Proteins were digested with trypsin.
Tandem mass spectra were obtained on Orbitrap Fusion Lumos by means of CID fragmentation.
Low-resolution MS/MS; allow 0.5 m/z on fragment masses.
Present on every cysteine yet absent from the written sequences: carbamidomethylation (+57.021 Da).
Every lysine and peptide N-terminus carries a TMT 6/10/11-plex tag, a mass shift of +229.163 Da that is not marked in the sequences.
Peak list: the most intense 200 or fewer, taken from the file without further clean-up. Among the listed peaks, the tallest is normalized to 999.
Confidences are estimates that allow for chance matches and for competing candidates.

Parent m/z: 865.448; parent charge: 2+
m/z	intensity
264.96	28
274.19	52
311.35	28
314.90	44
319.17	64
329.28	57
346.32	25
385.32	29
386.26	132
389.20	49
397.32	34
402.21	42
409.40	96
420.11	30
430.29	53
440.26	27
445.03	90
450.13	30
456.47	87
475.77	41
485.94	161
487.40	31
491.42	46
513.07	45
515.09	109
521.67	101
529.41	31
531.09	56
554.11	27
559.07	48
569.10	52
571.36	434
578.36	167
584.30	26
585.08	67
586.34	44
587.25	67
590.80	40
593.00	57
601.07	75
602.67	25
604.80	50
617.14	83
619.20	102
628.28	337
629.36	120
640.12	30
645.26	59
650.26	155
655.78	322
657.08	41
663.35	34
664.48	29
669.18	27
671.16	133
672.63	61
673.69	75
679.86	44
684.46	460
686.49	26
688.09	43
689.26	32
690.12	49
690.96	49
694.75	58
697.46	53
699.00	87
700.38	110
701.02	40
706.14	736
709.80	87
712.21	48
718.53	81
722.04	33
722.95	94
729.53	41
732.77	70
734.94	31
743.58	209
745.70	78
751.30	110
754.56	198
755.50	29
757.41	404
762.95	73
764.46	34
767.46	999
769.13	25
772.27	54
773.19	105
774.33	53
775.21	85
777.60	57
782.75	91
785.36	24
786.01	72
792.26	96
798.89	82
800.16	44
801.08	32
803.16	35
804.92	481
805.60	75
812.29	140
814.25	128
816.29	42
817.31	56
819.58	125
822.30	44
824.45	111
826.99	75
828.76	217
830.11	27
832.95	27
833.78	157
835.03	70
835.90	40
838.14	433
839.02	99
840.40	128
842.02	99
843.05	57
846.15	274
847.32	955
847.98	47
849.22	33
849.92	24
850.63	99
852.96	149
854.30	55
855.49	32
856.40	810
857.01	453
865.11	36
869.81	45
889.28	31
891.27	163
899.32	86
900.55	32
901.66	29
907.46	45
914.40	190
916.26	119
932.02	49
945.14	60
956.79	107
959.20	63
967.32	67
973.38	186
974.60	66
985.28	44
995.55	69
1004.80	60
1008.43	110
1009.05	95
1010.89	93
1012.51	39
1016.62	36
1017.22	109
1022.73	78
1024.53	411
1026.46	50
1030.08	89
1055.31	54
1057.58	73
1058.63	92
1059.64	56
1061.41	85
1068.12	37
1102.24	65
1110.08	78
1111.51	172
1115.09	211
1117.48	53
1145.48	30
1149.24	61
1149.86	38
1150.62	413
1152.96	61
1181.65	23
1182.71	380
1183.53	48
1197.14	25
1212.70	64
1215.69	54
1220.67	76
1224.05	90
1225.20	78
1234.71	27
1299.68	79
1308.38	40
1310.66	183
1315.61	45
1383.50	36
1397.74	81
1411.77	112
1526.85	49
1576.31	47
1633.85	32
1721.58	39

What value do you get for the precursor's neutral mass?
Subtract 1.00728 from the m/z and multiply the result by 2: 1728.881 Da.

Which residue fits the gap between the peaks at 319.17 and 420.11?
The observed gap, 100.94, agrees with the residue mass of threonine (T), 101.05.

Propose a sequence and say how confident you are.
GVEIEGPLSAQTNW - secure

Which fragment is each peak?
856.40 [precursor-H2O^2+], 706.14 [y6], 1024.53 [b8], 757.41 [b5], 1182.71 [b10], 628.28 [b4], 973.38 [y9], 1310.66 [b11], 1111.51 [b9], 386.26 [b2], 814.25 [b6], 629.36 [b4 isotope], 916.26 [y8], 1411.77 [b12], 515.09 [b3], 619.20 [y5], 899.32 [y8-NH3], 319.17 [y2], 1183.53 [b10 isotope], 420.11 [y3]

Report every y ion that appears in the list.
y2, y3, y5, y6, y8 and y9.

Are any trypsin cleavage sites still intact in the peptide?
Missed sites: 0.

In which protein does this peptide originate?
Proteasome subunit beta type-4 (Psmb4, P34067), residues 240 to 253.